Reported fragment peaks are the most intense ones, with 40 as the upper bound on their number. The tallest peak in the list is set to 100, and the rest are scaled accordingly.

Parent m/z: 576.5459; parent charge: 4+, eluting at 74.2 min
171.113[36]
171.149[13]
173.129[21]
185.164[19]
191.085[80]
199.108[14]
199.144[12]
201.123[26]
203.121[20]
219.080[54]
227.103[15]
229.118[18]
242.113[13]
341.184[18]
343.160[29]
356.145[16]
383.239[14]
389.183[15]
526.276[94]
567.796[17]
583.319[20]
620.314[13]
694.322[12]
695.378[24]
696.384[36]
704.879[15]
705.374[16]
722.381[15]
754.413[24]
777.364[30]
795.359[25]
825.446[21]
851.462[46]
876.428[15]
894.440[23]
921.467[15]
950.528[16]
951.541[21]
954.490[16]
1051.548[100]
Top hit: MKEFSATVVASTPEELAEHVK
P(correct): 99%
Explained intensity: 53% | Bonds covered: 9 of 20 | Protein: Uncharacterized protein UPF0065 (Pden_4401, A1BAC1) | Protein positions: 283-303 | Protein's organism: Paracoccus denitrificans | Precursor neutral mass: 2302.154 Da | Order not fixed by the main ion series: M1-E3, F4-A6, T7-V8, V9-A10, S11-T12, E15-L16, A17-E18, H19-K21
Assignments: 171.11 = internal-VA, 171.15 = internal-VV-CO, 173.13 = internal-TV-CO, 199.11 = internal-TP, 199.14 = internal-VV, 201.12 = internal-TV, 227.10 = internal-PE, 356.15 = internal-PEE, 383.24 = y3, 389.18 = b3, 526.28 = y9 2+, 567.80 = y10-H2O 2+, 583.32 = y5, 620.31 = y11 2+, 694.32 = b6, 705.37 = y13 2+, 777.36 = b7-H2O, 825.45 = y7, 876.43 = b8-H2O, 894.44 = b8, 954.49 = y8, 1051.55 = y9

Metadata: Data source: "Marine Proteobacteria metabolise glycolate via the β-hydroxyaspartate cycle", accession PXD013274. The biological source of the sample is Paracoccus denitrificans PD1222. Experimental condition: strain: PD1222; material: cells; time: mid-exponential phase; extract: SDS lysate, tryptic peptides (SP3). The peptides result from digestion with trypsin. Run on Q Exactive.